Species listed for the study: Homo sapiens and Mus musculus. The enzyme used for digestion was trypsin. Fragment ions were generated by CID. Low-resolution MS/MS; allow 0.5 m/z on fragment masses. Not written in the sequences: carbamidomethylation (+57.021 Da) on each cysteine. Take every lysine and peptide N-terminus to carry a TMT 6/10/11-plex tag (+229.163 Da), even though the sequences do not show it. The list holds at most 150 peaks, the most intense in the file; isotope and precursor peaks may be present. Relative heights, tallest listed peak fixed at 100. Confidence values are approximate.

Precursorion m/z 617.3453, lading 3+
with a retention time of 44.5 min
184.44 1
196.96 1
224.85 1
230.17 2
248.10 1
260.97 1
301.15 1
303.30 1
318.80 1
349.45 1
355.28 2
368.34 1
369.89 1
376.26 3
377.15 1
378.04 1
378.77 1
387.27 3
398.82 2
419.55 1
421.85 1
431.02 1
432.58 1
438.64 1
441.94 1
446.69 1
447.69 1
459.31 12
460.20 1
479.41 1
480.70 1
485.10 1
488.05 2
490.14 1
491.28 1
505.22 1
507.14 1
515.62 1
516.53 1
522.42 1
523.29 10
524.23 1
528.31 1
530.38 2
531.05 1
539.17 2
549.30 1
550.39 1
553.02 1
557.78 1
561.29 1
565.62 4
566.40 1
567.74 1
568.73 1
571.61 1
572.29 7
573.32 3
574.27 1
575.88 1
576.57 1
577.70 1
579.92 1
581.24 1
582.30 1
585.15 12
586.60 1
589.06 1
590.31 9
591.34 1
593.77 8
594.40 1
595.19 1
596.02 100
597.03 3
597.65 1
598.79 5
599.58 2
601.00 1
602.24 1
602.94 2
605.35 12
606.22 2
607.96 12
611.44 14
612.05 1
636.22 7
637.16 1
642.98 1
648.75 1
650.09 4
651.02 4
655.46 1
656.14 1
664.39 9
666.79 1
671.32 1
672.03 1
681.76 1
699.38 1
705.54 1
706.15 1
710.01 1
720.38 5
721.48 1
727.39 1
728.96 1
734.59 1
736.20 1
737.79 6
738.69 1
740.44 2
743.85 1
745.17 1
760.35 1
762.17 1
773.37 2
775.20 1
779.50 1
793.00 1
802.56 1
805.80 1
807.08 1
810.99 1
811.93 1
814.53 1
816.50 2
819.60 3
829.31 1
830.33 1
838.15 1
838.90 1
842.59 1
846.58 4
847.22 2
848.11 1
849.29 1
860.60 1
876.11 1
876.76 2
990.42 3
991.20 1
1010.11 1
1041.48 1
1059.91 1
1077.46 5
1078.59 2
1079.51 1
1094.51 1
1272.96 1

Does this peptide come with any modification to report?
Yes, it has oxidation on M11.

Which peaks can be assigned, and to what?
y1 (376.26); y2 (523.29); y3 (636.22); y4 (773.37); y4++ (387.27); y8++ (565.62); b4 (720.38); b5 (819.60); b7 (990.42); b8 (1077.46); b9++ (607.96); b10++ (664.39); b9-H2O++ (598.79); p-H2O+++ (611.44); y1 M+1 (377.15); y2 M+1 (524.23); y3 M+1 (637.16); b4 M+1 (721.48); b8 M+1 (1078.59)

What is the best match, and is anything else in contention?
FLTEVGNSHIM[Oxidation]K
Match probability: 99%

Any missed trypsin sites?
There are none.

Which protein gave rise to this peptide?
Dual E2 ubiquitin-conjugating enzyme/E3 ubiquitin-protein ligase BIRC6 (BIRC6, Q9NR09, Homo sapiens), residues 3689 to 3700 (shared; other genes: 1).

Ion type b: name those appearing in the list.
b4, b5, b7, b8, b9 and b10.

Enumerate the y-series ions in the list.
y1, y2, y3, y4 and y8.